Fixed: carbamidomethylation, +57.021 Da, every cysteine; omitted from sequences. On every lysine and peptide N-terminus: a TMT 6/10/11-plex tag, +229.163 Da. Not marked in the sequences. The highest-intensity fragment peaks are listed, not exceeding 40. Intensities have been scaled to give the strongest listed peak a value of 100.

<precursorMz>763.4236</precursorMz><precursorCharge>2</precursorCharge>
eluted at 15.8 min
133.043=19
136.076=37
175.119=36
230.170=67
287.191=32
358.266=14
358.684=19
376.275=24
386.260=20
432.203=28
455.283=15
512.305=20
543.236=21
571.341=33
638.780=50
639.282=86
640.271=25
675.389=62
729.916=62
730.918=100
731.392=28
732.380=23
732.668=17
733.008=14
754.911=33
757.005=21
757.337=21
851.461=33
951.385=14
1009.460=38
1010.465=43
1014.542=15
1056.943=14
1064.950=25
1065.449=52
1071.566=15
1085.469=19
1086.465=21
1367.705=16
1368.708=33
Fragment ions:
ion	m/z
y1 +K	376.28
y4 +P(ox)GE	675.39
y8	1014.54
y9 +G	1071.57
b1 +G	287.19
b3 +PA	455.28
b4 +G	512.31
b8	851.46
y1-H2O	358.27
p-NH3++	754.91
intact tag	230.17
Shortlist: {"GPAGPNGAP(ox)GEK": "40%"}
Observed mass: 1524.833 Da

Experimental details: The sample comes from Rattus norvegicus. Conditions of this sample: material: adenohypophysis; multiplexed conditions: negative control and GnRH (gonadorelin) treated. Protease used: trypsin. Instrument used: Q Exactive HF. Fragmentation used: HCD.